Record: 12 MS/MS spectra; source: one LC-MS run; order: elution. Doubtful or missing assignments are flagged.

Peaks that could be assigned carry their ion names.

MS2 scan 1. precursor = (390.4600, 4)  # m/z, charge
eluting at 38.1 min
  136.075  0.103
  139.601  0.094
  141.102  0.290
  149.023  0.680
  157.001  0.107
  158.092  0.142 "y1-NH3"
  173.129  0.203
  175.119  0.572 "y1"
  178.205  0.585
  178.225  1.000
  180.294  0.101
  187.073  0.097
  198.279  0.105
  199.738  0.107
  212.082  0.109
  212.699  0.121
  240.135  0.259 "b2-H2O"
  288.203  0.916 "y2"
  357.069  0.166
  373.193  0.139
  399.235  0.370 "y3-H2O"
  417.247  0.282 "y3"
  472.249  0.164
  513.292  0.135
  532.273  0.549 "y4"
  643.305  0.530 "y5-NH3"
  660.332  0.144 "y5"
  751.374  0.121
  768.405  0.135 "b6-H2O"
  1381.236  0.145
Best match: EKSQK(+114.04)AIQDEIR - 75%; or EK(+114.04)SQKAIQDEIR - 15%
These differ only in where the modification sits.

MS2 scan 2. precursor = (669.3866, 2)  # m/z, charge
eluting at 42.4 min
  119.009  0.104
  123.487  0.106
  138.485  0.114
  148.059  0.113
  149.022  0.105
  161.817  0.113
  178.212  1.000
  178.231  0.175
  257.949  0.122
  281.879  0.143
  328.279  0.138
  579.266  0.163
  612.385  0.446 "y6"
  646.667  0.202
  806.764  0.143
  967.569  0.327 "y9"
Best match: K(+114.04)QQQVPVAGIR - 60%

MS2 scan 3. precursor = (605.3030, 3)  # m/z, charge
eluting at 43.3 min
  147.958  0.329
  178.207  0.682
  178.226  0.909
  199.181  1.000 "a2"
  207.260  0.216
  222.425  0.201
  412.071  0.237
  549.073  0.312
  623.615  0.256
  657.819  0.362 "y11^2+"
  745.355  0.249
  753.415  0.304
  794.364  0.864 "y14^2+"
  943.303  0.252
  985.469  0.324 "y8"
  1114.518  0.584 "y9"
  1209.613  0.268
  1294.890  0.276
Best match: LLSDATVEK(+114.04)DESHAGK - 75%; or LLSDATVEKDESHAGK(+114.04) - 15%
These differ only in where the modification sits.

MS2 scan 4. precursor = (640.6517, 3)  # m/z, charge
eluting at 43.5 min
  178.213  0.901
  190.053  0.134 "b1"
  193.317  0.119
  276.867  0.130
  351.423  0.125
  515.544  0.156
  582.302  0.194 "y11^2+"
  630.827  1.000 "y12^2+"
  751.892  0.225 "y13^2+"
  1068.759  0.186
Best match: (+42.01)-M(+15.99)EVK(+114.04)PPPGRPQPDSGR - 90%
Elemental formula: C80H130N26O27S | Bonds covered: 4 of 15 | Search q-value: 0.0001 | Residues whose order the peaks leave open: E2-V3, P6-R16

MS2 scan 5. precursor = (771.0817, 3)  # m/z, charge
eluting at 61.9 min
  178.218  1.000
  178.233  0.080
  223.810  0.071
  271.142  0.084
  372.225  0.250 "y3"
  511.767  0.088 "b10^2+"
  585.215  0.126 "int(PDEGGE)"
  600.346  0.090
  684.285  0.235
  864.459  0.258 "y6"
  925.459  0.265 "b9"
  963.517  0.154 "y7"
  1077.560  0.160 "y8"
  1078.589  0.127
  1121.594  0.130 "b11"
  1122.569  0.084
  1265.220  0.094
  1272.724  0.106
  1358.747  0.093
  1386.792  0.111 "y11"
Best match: LKPDEGGEVPVLNVSYK(+114.04)PQK - 90%
Elemental formula: C103H167N27O33 | Bonds covered: 7 of 19 | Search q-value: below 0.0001 | Residues whose order the peaks leave open: L1-V9, S15-K17, P18-K20

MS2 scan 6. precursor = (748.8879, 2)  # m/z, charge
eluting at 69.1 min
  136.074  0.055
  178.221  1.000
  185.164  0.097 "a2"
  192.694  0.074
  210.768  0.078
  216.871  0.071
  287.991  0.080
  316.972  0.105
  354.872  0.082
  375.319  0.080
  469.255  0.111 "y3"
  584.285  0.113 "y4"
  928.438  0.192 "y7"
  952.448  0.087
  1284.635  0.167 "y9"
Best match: LVNK(+114.04)C(+57.02)ALDFFR - 90%
Elemental formula: C67H105N19O18S | Bonds covered: 4 of 10 | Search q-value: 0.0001 | Residues whose order the peaks leave open: L1-V2, N3-K4, C5-L7, F9-R11

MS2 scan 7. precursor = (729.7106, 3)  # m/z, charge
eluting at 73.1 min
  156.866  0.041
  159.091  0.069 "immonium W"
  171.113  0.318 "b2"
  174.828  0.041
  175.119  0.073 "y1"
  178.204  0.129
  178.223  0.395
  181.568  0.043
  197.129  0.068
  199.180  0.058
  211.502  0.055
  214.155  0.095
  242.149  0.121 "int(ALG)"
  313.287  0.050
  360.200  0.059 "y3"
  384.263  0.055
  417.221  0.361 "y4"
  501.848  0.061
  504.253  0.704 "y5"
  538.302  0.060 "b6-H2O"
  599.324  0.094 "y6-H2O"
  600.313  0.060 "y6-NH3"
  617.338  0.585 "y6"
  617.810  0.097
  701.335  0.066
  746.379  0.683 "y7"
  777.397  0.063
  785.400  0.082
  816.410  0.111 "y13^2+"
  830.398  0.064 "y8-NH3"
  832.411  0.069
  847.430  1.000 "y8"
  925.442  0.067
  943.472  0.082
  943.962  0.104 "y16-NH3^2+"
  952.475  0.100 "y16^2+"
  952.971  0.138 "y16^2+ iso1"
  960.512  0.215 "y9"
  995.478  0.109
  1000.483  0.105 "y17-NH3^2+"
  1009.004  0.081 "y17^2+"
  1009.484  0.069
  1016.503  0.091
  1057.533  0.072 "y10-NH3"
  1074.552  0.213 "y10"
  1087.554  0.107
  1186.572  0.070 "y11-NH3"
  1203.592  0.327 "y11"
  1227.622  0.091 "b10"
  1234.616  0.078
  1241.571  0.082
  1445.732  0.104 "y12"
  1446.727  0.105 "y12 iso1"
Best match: VALGNTWK(+114.04)ENLTELSGGQR - 99%
Elemental formula: C93H151N29O32 | Bonds covered: 14 of 18 | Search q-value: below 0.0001 | Residues whose order the peaks leave open: V1-A2, G4-T6, G17-Q18

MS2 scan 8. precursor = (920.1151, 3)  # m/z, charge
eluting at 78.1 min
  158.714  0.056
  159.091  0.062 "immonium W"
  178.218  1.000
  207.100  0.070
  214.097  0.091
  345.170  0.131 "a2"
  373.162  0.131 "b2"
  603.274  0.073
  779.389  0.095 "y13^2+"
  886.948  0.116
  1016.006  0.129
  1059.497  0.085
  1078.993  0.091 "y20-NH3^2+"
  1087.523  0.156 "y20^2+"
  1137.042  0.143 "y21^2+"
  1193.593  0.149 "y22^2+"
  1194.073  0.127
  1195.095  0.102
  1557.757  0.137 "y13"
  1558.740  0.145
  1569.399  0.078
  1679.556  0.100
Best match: WWIVGSAWSGAPMIDNSHHTHLQK - 60%

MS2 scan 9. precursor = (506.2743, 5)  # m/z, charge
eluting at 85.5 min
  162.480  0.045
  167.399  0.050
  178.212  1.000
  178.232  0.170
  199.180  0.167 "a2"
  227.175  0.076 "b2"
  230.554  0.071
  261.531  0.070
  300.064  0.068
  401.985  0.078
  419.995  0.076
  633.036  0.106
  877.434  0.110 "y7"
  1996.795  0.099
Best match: IITADPK(+114.04)KELENLATSLEHYK - 30%; or IITADPKK(+114.04)ELENLATSLEHYK - 30%
These differ only in where the modification sits.

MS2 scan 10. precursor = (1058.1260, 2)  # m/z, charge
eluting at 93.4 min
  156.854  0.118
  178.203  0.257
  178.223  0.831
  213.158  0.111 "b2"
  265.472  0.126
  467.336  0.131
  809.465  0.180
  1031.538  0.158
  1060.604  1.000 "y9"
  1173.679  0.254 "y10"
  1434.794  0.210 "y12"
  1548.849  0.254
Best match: LVLLELNFLPTTGTK(+114.04)LTK - 55%

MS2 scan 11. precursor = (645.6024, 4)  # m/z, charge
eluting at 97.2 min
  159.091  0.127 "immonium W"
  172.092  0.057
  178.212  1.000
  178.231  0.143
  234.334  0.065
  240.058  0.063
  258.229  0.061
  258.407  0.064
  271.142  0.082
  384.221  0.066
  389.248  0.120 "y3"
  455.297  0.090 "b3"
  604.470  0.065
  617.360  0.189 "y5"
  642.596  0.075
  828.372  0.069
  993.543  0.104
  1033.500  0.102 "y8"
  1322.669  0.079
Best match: VK(+114.04)IPEELKPWLVDDWDLITR - 55%; or VKIPEELK(+114.04)PWLVDDWDLITR - 5%
These differ only in where the modification sits.

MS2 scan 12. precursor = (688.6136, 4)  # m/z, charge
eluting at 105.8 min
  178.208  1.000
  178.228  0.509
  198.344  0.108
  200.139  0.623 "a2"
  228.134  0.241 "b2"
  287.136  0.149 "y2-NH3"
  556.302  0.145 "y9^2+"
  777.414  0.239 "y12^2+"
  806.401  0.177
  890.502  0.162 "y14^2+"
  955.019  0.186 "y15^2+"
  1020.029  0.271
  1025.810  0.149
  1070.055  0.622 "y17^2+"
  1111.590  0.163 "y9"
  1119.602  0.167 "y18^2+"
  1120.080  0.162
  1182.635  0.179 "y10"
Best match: NLANTVTEEILEK(+114.04)AFSQFGKLER - 90%
Elemental formula: C121H195N33O40 | Bonds covered: 8 of 22 | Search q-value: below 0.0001 | Residues whose order the peaks leave open: N1-L2, A3-T5, T7-E8, E12-K13, F15-R23

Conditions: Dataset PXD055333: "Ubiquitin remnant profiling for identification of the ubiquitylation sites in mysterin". The sample comes from Homo sapiens. The digestion used trypsin. Mass spectrometer Orbitrap Fusion Lumos, fragmentation HCD.